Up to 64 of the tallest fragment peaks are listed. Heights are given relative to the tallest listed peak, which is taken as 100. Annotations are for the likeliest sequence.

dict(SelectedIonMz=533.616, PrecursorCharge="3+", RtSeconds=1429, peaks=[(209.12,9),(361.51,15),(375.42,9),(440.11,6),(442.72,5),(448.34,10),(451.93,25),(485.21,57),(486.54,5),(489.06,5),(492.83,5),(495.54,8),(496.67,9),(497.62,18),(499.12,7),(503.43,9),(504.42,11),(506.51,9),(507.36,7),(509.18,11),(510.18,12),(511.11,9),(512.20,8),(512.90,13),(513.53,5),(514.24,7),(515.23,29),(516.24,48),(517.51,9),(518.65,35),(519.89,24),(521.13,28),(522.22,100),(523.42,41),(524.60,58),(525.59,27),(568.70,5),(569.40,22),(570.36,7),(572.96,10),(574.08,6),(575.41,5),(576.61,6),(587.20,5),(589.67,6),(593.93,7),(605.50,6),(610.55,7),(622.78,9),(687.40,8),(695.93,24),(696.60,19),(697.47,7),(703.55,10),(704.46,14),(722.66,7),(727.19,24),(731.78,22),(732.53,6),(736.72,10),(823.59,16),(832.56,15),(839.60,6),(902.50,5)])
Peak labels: 209.12 [b(2)], 375.42 [b(7)-H2O++], 485.21 [b(13)+++], 516.24 [y(9)++], 569.40 [b(5)], 570.36 [b(5) isotope], 572.96 [y(10)++], 622.78 [y(11)++], 695.93 [y(12)++], 703.55 [y(6)], 727.19 [b(13)++], 731.78 [y(13)++], 832.56 [y(7)]
Sequence: HAFVNPTENSQVKK - 65%; KHAFVNPTENSQVK - 35%

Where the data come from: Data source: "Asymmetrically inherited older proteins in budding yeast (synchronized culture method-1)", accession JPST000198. The sample derives from Saccharomyces cerevisiae. Sample details: material: daughter cells; treatment: alpha-factor synchronization; time: one cell cycle after G1 release; fraction: fraction 21. Proteins were proteolysed with trypsin. The experiment used LTQ Orbitrap as its mass spectrometer. Fragment tolerance: 0.5 m/z.